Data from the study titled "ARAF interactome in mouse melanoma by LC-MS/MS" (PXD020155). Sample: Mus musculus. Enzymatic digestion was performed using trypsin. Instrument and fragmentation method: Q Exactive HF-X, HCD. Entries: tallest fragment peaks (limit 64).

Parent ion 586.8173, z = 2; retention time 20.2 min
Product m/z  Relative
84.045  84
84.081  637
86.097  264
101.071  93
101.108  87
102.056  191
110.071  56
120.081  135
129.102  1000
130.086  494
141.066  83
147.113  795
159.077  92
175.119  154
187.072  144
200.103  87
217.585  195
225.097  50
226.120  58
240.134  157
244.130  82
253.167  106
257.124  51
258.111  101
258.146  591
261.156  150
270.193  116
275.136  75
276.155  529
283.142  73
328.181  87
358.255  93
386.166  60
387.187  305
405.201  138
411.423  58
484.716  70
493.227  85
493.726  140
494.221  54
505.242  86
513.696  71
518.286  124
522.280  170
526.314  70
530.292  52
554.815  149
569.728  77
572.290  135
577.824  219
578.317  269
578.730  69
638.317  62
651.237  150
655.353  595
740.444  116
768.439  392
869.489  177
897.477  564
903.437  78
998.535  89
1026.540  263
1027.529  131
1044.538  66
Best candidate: IRQQEIEEK
Probability correct: 0.99
Not ruled out: none close
Mods: none | Theoretical neutral mass: 1171.6197 Da | Precursor mass error: +0.3 ppm | Matched intensity: 70% | Bond coverage: 6 of 8 | Species: Mus musculus
Labelled peaks: {"129.102": "y1-H2O", "147.113": "y1", "84.081": "immonium K-NH3", "655.353": "b5", "258.146": "y2-H2O", "897.477": "b7", "276.155": "y2", "130.086": "y1-NH3", "768.439": "b6", "387.187": "y3-H2O", "86.097": "immonium L/I", "1026.540": "b8", "102.056": "immonium E", "869.489": "a7", "405.201": "y3", "518.286": "y4", "740.444": "a6", "270.193": "b2", "253.167": "b2-NH3", "258.111": "int QE", "101.071": "immonium Q", "998.535": "a8", "101.108": "immonium K", "328.181": "b5 2+", "505.242": "b8-NH3 2+", "84.045": "immonium E-H2O", "903.437": "y7", "526.314": "b4", "638.317": "b5-NH3", "386.166": "int QQE", "257.124": "int QQ"}